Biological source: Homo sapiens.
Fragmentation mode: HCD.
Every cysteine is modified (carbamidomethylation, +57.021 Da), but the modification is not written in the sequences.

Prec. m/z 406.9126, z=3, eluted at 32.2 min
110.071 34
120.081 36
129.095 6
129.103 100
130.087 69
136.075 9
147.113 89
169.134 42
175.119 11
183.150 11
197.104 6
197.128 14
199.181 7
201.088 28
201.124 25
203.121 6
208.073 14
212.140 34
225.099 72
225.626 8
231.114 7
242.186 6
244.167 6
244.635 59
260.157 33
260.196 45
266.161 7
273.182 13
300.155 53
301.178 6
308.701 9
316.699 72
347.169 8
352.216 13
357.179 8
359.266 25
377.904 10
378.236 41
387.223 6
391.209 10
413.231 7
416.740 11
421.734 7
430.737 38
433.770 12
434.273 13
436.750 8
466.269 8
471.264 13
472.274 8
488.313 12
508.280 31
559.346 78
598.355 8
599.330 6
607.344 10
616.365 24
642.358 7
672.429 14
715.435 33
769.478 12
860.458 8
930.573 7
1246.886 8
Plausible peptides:
1. SHKPPLAEVLK (99%)
Theoretical neutral mass: 1217.7132 Da | Precursor error: +2.3 ppm | Organism: Homo sapiens | Order not fixed by the main ion series: none
Peak labels: y1-H2O 129.103, y1 147.113, y5 559.346, b2 225.099, y1-NH3 130.087, int AEV 300.155, y2 260.196, b8 2+ 430.737, H immonium 110.071, int PPLAE 508.280, y3 359.266, y6 672.429, y8 2+ M+1 434.273, b9-H2O 2+ 471.264, y4 488.313, y8 2+ 433.770, y7 769.478, int PPLAEV 607.344, y10 3+ 377.904, b8 860.458, b4 2+ 225.626, b8-H2O 2+ 421.734, a2 197.104, y2-H2O 242.186